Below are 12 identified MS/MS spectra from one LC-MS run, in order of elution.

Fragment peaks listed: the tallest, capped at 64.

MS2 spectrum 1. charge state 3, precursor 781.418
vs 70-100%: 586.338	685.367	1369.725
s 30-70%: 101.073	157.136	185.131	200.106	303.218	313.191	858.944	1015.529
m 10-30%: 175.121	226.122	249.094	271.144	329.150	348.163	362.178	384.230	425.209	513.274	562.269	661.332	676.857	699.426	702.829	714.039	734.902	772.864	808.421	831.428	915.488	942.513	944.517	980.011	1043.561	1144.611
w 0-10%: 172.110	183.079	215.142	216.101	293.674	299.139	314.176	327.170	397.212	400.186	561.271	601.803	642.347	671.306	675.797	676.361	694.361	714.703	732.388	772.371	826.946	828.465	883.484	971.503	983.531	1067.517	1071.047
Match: LAQAEITM[+15.9949]VPQTTNELPADKR - 99%
Modified residues: oxidation on M8
Formula: C99H168N28O35S
Matched intensity: 84%
Protein: Probable transcriptional regulatory protein RAK27_06730 (RAK27_06730, A0AAW9K1Z0)
Precursor neutral mass: 2341.232 Da
Residues the ladder does not order: L1-A2, P10-Q11, P17-D19
Identified fragments: 685.367 [y12++], 1369.725 [y12+], 586.338 [y5+], 101.073 [Q immonium], 303.218 [y2+], 313.191 [b3+], 858.944 [y15++], 185.131 [b2+], 1015.529 [y18++], 157.136 [a2+], 200.106 [int AQ], 915.488 [y16++], 980.011 [y17++], 175.121 [y1+], 513.274 [b5+], 734.902 [y13++], 384.230 [b4+], 249.094 [int TM[+15.9949]], 699.426 [y6+], 942.513 [y8+], 348.163 [int TM[+15.9949]V], 808.421 [y14++], 1144.611 [y10+], 226.122 [int PQ], 329.150 [int QAE], 1043.561 [y9+], 676.857 [y12-NH3++], 271.144 [int AQA], 362.178 [int ITM[+15.9949]], 314.176 [int AEI], 971.503 [y17-NH3++], 400.186 [int AQAE], 676.361 [y12-H2O++], 671.306 [int PQTTNE], 216.101 [int TN], 828.465 [y7+], 327.170 [int PQT], 293.674 [y5++], 983.531 [y18-CH4SO++], 1071.047 [y19-NH3++], 215.142 [int IT], 826.946 [y15-CH4SO++], 172.110 [int AQ-CO], 883.484 [y16-CH4SO++], 397.212 [int LPAD]

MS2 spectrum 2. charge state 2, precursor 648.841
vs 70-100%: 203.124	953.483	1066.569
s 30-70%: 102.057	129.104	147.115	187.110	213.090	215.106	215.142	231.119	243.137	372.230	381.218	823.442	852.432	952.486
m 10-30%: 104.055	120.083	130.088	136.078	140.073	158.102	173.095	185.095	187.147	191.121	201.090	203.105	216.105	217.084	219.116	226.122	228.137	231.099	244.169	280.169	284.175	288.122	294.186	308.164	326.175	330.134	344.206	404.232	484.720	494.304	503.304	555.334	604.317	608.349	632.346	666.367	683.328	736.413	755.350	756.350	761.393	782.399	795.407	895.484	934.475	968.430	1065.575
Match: MVLTGEYVQTR - 98%
Modified residues: none
Formula: C56H93N15O18S
Matched intensity: 32%
Protein: Peptide ABC transporter substrate-binding protein (RAK27_15785, A0AAW9K989)
Precursor neutral mass: 1295.667 Da
Residues the ladder does not order: M1-V2, Q9-R11
Identified fragments: 203.124 [a2+], 953.483 [y8+], 1066.569 [y9+], 231.119 [b2+], 852.432 [y7+], 102.057 [E immonium], 666.367 [y5+], 288.122 [int TGE], 136.078 [Y immonium], 344.206 [b3+], 404.232 [y3+], 104.055 [M immonium], 503.304 [y4+], 795.407 [y6+]
Apparently also in the isolation window: ETLESQNLSFK (2+), giving 147.115 [y1+], 231.099 [b2+], 294.186 [y2+], 381.218 [y3+], 494.304 [y4+], 608.349 [y5+], 736.413 [y6+], 823.442 [y7+], 952.486 [y8+], 1065.575 [y9+]

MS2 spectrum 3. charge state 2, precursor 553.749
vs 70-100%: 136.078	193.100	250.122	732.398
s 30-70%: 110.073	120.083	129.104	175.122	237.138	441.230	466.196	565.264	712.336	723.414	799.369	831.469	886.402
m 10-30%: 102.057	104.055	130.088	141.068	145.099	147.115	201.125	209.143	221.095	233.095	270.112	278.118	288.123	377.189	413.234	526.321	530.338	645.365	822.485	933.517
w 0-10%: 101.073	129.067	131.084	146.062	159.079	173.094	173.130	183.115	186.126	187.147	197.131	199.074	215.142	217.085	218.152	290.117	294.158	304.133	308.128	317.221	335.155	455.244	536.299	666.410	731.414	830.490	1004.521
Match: GYSSFVMC[+57.0215]R - 99%
Modified residues: carbamidomethylation on C8
Formula: C47H71N13O14S2
Matched intensity: 38%
Precursor neutral mass: 1105.483 Da
Residues the ladder does not order: G1-Y2
Identified fragments: 193.100 [a2+], 136.078 [Y immonium], 886.402 [y7+], 565.264 [y4+], 120.083 [F immonium], 712.336 [y5+], 466.196 [y3+], 799.369 [y6+], 175.122 [y1+], 221.095 [b2+], 104.055 [M immonium], 290.117 [b3-H2O+], 335.155 [y2+], 308.128 [b3+]

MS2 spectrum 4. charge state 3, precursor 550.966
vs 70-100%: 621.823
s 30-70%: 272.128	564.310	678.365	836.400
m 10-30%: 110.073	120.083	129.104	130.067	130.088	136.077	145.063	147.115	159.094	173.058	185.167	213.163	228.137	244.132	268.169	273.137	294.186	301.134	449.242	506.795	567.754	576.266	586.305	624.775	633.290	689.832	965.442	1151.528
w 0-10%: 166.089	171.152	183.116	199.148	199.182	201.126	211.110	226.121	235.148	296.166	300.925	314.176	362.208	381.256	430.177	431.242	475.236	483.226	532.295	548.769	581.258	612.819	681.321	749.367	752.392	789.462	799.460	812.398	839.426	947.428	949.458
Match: [-17.0265]-QAIIDDGRPAVTHFK - 99%
Modified residues: cyclisation to pyroglutamate on the N-terminus
Formula: C74H115N21O22
Matched intensity: 39%
Protein: Pseudouridine synthase (RAK27_04640, A0AAW9JMW6)
Precursor neutral mass: 1649.876 Da
Residues the ladder does not order: Q1-I3, G7-R8, P9-V11
Identified fragments: 621.823 [y11++], 678.365 [y12++], 564.310 [y10++], 129.104 [y1-H2O+], 506.795 [y9++], 147.115 [y1+], 110.073 [H immonium], 294.186 [y2+], 120.083 [F immonium], 268.169 [a3+], 130.088 [y1-NH3+], 296.166 [b3+], 612.819 [y11-H2O++], 799.460 [y7+], 532.295 [y4+], 431.242 [y3+]
Apparently also in the isolation window: DGVLNWESYHSSQK (3+), giving 173.058 [b2+], 272.128 [b3+], 362.208 [y3+], 449.242 [y4+], 586.305 [y5+], 749.367 [y6+], 836.400 [y7+], 965.442 [y8+], 1151.528 [y9+]

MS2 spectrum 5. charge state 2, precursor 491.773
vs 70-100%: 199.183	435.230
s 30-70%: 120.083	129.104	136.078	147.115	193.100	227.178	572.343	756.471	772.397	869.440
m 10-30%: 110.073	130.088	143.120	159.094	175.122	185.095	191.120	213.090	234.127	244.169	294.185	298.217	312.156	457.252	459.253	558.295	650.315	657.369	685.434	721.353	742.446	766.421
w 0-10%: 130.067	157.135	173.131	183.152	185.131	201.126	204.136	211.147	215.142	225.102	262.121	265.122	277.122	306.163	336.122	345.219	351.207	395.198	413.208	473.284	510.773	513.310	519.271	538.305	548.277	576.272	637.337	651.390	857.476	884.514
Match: IPDVTYFK - 99%
Modified residues: none
Formula: C48H71N9O13
Matched intensity: 38%
Protein: Diacylglycerol kinase family lipid kinase (RAK27_05590, A0AAW9K314)
Precursor neutral mass: 981.531 Da
Residues the ladder does not order: none
Identified fragments: 435.230 [y7++], 120.083 [F immonium], 136.078 [Y immonium], 772.397 [y6+], 129.104 [y1-H2O+], 147.115 [y1+], 657.369 [y5+], 130.088 [y1-NH3+], 558.295 [y4+], 294.185 [y2+], 457.252 [y3+], 183.152 [a2+], 576.272 [int PDVTY], 413.208 [int PDVT], 211.147 [b2+]

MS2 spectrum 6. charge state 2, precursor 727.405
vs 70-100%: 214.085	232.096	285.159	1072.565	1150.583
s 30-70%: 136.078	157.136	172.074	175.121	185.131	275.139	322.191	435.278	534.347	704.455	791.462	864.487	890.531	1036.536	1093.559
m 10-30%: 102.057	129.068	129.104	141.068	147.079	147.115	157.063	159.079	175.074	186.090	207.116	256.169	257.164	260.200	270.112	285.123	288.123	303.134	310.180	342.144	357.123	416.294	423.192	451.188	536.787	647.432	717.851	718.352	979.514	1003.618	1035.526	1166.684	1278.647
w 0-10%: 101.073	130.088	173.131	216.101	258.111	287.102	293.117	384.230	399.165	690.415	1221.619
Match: ASEYIVTTESIIK - 99%
Modified residues: none
Formula: C65H108N14O23
Matched intensity: 21%
Protein: Glutamyl-tRNA reductase (hemA, A0AAW9JNL3)
Precursor neutral mass: 1452.795 Da
Residues the ladder does not order: A1-S2, T8-I11
Identified fragments: 890.531 [y8+], 791.462 [y7+], 136.078 [Y immonium], 270.112 [b3-H2O+], 147.115 [y1+], 288.123 [b3+], 1003.618 [y9+], 451.188 [b4+], 129.104 [y1-H2O+], 260.200 [y2+], 141.068 [b2-H2O+], 102.057 [E immonium], 1166.684 [y10+], 423.192 [a4+], 159.079 [b2+], 690.415 [y6+], 130.088 [y1-NH3+]
Apparently also in the isolation window: SSGAGGGDC[+57.0215]GIVLFR (2+), giving 175.074 [b2+], 175.121 [y1+], 232.096 [b3+], 303.134 [b4+], 322.191 [y2+], 435.278 [y3+], 534.347 [y4+], 647.432 [y5+], 704.455 [y6+], 864.487 [y7+], 979.514 [y8+], 1036.536 [y9+], 1093.559 [y10+], 1150.583 [y11+], 1221.619 [y12+], 1278.647 [y13+]

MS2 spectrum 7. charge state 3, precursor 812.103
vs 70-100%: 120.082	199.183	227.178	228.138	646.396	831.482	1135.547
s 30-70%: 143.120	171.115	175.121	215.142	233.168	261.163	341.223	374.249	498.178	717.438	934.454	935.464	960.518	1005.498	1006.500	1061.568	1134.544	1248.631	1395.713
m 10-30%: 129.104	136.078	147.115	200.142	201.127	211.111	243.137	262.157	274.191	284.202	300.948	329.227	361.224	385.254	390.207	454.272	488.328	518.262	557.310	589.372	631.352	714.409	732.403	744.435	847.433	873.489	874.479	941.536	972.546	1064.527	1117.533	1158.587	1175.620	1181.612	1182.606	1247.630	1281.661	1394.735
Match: AVITSLENLGNFNTENAGTTIVR - 99%
Modified residues: none
Formula: C104H172N30O37
Matched intensity: 33%
Protein: Carbamate kinase (arcC, A0AAW9JQ06)
Precursor neutral mass: 2433.287 Da
Residues the ladder does not order: A1-V2, S5-E7, N8-L9, G10-F12, T20-I21
Identified fragments: 646.396 [y6+], 120.082 [F immonium], 831.482 [y8+], 171.115 [b2+], 960.518 [y9+], 717.438 [y7+], 143.120 [a2+], 1061.568 [y10+], 175.121 [y1+], 1175.620 [y11+], 284.202 [b3+], 454.272 [b5-H2O+], 488.328 [y4+], 274.191 [y2+], 385.254 [b4+], 941.536 [b9+], 1158.587 [y11-NH3+], 714.409 [b7+], 589.372 [y5+]
Apparently also in the isolation window: ILFLEASDEELVSR (2+), giving 227.178 [b2+], 361.224 [y3+], 374.249 [b3+], 732.403 [y6+], 934.454 [y8+], 1005.498 [y9+], 1134.544 [y10+], 1247.630 [y11+]

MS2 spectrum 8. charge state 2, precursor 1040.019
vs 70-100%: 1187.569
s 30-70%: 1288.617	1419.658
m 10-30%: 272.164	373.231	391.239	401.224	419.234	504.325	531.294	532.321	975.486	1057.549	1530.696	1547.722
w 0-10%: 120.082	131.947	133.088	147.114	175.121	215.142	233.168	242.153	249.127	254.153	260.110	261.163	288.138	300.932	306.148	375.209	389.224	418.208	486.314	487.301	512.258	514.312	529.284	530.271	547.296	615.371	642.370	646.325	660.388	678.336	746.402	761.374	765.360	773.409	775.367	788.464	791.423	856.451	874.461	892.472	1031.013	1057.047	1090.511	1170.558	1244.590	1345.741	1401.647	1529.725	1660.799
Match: LGTFIQMTPDSIEDLNER - 99%
Modified residues: none
Formula: C89H143N23O32S
Matched intensity: 80%
Protein: Penicillin-binding protein 2 (RAK27_06290, A0AAW9K055)
Precursor neutral mass: 2078.023 Da
Residues the ladder does not order: L1-T3, S11-I12, N16-E17
Identified fragments: 1187.569 [y10+], 1288.617 [y11+], 1419.658 [y12+], 1547.722 [y13+], 419.234 [b4+], 975.486 [y8+], 401.224 [b4-H2O+], 531.294 [y4+], 391.239 [a4+], 504.325 [a5+], 1530.696 [y13-NH3+], 272.164 [b3+], 532.321 [b5+], 254.153 [b3-H2O+], 775.367 [y6+], 874.461 [b8-H2O+], 514.312 [b5-H2O+], 288.138 [int GTF-H2O], 242.153 [int IQ], 646.325 [y5+], 418.208 [y3+], 120.082 [F immonium], 1660.799 [y14+], 389.224 [int FIQ], 306.148 [int GTF], 175.121 [y1+], 791.423 [b7+], 642.370 [b6-H2O+], 773.409 [b7-H2O+], 1090.511 [y9+], 249.127 [int TF], 233.168 [int FI-CO], 892.472 [b8+], 261.163 [int FI], 1401.647 [y12-H2O+], 1031.013 [precursor-H2O++], 260.110 [int QM], 765.360 [y13-H2O++]

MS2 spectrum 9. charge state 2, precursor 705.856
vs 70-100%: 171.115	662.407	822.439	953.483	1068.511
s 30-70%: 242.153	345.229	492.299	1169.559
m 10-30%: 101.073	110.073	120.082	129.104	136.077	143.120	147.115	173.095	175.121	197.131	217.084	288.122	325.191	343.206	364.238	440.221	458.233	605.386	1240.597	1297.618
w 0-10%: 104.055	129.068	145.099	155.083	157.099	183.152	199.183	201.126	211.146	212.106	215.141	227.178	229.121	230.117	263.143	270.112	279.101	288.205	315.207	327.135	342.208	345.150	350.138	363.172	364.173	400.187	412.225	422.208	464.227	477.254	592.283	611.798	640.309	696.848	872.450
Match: LGATDMC[+57.0215]GLFGLR - 99%
Modified residues: carbamidomethylation on C7
Formula: C60H99N17O18S2
Matched intensity: 78%
Protein: HpcH/HpaI aldolase/citrate lyase family protein (RAK27_13175, A0AAW9JWD8)
Precursor neutral mass: 1409.697 Da
Residues the ladder does not order: none
Identified fragments: 822.439 [y7+], 171.115 [b2+], 1068.511 [y9+], 662.407 [y6+], 953.483 [y8+], 1169.559 [y10+], 492.299 [y4+], 345.229 [y3+], 242.153 [b3+], 1297.618 [y12+], 175.121 [y1+], 120.082 [F immonium], 343.206 [b4+], 440.221 [b5-H2O+], 1240.597 [y11+], 605.386 [y5+], 458.233 [b5+], 325.191 [b4-H2O+], 173.095 [int AT], 143.120 [a2+], 101.073 [int GA-CO], 217.084 [int TD], 288.122 [int ATD], 270.112 [int ATD-H2O], 230.117 [int GAT], 104.055 [M immonium], 129.068 [int GA], 640.309 [y12-H2O++], 145.099 [int AT-CO], 212.106 [int GAT-H2O], 611.798 [y11-H2O++], 696.848 [precursor-H2O++], 288.205 [y2+], 315.207 [a4+], 155.083 [int AT-H2O]

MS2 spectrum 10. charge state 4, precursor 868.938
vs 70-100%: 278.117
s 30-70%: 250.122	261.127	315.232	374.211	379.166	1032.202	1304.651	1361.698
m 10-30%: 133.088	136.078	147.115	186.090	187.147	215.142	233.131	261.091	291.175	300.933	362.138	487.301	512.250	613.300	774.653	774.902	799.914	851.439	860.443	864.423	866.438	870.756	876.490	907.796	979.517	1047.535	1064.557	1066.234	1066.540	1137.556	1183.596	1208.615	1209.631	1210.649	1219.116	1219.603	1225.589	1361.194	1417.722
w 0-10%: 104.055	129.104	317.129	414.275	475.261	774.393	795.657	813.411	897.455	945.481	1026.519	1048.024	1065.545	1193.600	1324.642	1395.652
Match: NYTPYLIGNAGSQSLTHFLAMEGMGESLTNKK - 90%
Modified residues: none
Formula: C152H238N40O49S2
Matched intensity: 63%
Protein: Protein DltD (dltD, A0AAW9K235)
Precursor neutral mass: 3471.723 Da
Residues the ladder does not order: N1-Y2, P4-Y5, G8-N9, G11-Q13, S14-A20, G23-M24, G25-K31
Identified fragments: 278.117 [b2+], 250.122 [a2+], 374.211 [int PYL], 379.166 [b3+], 261.127 [int PY], 1304.651 [y25++], 1032.202 [y29+++], 1361.698 [y26++ isotope], 261.091 [b2-NH3+], 1183.596 [y22++], 136.078 [Y immonium], 233.131 [int PY-CO], 1066.540 [b20-NH3++], 215.142 [int LT], 876.490 [y8+], 1064.557 [y10+], 1361.194 [y26++], 907.796 [y26+++], 487.301 [int PYLI], 1219.116 [y23++], 1047.535 [y19++], 1417.722 [y27++], 362.138 [b3-NH3+], 147.115 [y1+], 186.090 [int NA], 187.147 [int LT-CO], 475.261 [int TPYL], 945.481 [y27+++], 1193.600 [y11+], 129.104 [y1-H2O+], 104.055 [M immonium], 1324.642 [y12+]

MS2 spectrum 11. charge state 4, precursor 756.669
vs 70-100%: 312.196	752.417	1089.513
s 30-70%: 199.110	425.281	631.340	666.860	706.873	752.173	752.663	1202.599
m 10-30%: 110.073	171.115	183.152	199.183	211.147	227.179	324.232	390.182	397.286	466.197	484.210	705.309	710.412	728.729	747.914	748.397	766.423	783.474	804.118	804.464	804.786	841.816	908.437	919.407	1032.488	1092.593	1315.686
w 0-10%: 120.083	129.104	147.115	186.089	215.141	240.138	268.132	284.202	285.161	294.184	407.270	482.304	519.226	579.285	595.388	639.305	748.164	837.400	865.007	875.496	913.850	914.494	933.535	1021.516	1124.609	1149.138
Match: QGVDTLILGC[+57.0215]THYPLLRPIIQNVMGSK - 90%
Modified residues: carbamidomethylation on C10
Formula: C134H223N37O38S2
Matched intensity: 35%
Protein: Glutamate racemase (racE, A0AAW9K1Q4)
Precursor neutral mass: 3022.647 Da
Residues the ladder does not order: Q1-G2, G9-T11, P14-S26
Identified fragments: 752.417 [precursor-NH3++++], 752.173 [precursor-H2O++++], 752.663 [precursor-NH3++++ isotope], 766.423 [y20+++], 804.118 [y21+++], 783.474 [y14++], 728.729 [y19+++], 484.210 [b5-NH3+], 110.073 [H immonium], 397.286 [int LILG], 1092.593 [y19++], 841.816 [y22+++], 324.232 [int PLL], 875.496 [y23+++], 865.007 [y15++], 147.115 [y1+], 913.850 [y24+++], 1149.138 [y20++], 186.089 [b2+], 933.535 [y16++], 285.161 [b3+], 129.104 [y1-H2O+], 284.202 [int ILG], 268.132 [b3-NH3+]

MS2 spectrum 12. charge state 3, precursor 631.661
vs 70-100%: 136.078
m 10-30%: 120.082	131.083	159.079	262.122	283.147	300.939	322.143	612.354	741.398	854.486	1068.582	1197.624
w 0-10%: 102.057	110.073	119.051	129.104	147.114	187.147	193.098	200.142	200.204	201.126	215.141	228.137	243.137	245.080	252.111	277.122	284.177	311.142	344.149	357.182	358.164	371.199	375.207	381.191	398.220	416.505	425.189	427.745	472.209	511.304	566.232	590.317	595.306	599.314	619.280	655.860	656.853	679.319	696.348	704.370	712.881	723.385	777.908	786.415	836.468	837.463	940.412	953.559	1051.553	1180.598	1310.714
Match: TGYFNLEDVLETLNHK - 99%
Modified residues: none
Formula: C85H129N21O28
Matched intensity: 93%
Protein: MazG nucleotide pyrophosphohydrolase domain-containing protein (RAK27_04195, A0AAW9JN55)
Precursor neutral mass: 1891.961 Da
Residues the ladder does not order: T1-G2
Identified fragments: 136.078 [Y immonium], 741.398 [y6+], 120.082 [F immonium], 854.486 [y7+], 612.354 [y5+], 262.122 [int FN], 322.143 [b3+], 159.079 [b2+], 1068.582 [y9+], 1197.624 [y10+], 283.147 [int YF-CO], 131.083 [a2+], 786.415 [y13++], 228.137 [int NL], 712.881 [y12++], 200.142 [int NL-CO], 398.220 [y3+], 723.385 [y6-H2O+], 953.559 [y8+], 284.177 [y2+], 940.412 [b8+], 375.207 [int FNL], 655.860 [y11++], 243.137 [int LE], 215.141 [int TL], 599.314 [y10++], 311.142 [int YF], 358.164 [int LED], 472.209 [int NLED], 425.189 [int YFN], 110.073 [H immonium], 102.057 [E immonium], 147.114 [y1+], 511.304 [y4+], 566.232 [b5-NH3+], 427.745 [y7++], 1310.714 [y11+], 129.104 [y1-H2O+], 837.463 [y7-NH3+], 836.468 [y7-H2O+], 590.317 [y10-H2O++], 357.182 [int NLE], 187.147 [int TL-CO], 777.908 [y13-NH3++], 252.111 [int NH], 696.348 [b6+], 1051.553 [y9-NH3+], 679.319 [b6-NH3+], 381.191 [y3-NH3+], 344.149 [int EDV], 1180.598 [y10-NH3+], 704.370 [y12-NH3++], 371.199 [y6++], 245.080 [int ED]

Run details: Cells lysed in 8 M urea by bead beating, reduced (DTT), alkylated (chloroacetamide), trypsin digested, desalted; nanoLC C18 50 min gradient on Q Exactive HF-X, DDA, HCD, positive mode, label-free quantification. The sample: material: bacterial cells; medium: meat simulation medium; time: exponential growth phase. Protease: trypsin. Acquisition: HCD on Q Exactive HF-X.